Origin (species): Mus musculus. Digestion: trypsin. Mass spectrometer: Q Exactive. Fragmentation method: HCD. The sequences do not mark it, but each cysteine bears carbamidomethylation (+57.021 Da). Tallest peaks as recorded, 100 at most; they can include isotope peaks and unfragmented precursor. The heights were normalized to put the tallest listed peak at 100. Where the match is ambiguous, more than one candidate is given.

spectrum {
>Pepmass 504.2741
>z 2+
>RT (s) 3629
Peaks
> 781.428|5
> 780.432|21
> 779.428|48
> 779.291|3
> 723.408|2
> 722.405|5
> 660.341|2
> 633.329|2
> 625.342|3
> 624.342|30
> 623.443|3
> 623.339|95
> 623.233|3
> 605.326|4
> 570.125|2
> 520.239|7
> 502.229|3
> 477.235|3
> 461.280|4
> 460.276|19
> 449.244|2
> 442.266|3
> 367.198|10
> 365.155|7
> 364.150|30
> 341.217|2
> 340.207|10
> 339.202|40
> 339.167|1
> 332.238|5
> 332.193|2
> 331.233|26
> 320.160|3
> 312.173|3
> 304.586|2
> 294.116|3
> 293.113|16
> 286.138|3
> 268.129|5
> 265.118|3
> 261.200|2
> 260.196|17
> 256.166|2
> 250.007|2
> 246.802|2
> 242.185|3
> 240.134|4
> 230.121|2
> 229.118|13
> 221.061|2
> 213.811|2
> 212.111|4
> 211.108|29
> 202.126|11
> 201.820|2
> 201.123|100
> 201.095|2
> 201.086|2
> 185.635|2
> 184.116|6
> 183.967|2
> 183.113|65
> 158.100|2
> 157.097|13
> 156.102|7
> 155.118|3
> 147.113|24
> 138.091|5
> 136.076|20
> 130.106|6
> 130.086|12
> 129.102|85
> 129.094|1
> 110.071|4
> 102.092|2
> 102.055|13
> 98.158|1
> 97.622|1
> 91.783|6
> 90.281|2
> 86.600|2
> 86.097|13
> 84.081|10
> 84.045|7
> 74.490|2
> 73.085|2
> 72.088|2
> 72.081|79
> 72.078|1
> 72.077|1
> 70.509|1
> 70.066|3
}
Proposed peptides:
1) EVGVYEALK - 0.99
Mods: none | Chemical formula: C46H74N10O15 | Intensity explained: 79% | Bonds covered: 7 of 8 | Organism: Mus musculus | Neutral mass: 1006.534 Da
Marked peaks: 72.081 (immonium V), 73.085 (immonium V+i), 84.045 (immonium E-H2O), 84.081 (immonium K-NH3), 86.097 (immonium L/I), 102.055 (a1), 129.102 (y1-H2O), 130.086 (y1-NH3), 130.106 (y1-H2O+i), 136.076 (immonium Y), 147.113 (y1), 157.097 (internal-VG), 158.100 (internal-VG+i), 201.086 (internal-EA), 201.123 (a2), 202.126 (a2+i), 211.108 (b2-H2O), 212.111 (b2-H2O+i), 229.118 (b2), 230.121 (b2+i), 242.185 (y2-H2O), 256.166 (internal-VGV), 260.196 (y2), 261.200 (y2+i), 265.118 (internal-YE-CO), 268.129 (b3-H2O), 286.138 (b3), 293.113 (internal-YE), 294.116 (internal-YE+i), 312.173 (y5^2), 320.160 (internal-GVY), 331.233 (y3), 332.238 (y3+i), 364.150 (internal-YEA), 365.155 (internal-YEA+i), 367.198 (b4-H2O), 442.266 (y4-H2O), 460.276 (y4), 461.280 (y4+i), 477.235 (internal-YEAL), 605.326 (y5-H2O), 623.339 (y5), 624.342 (y5+i), 625.342 (y5+2i), 722.405 (y6), 723.408 (y6+i), 779.428 (y7), 780.432 (y7+i)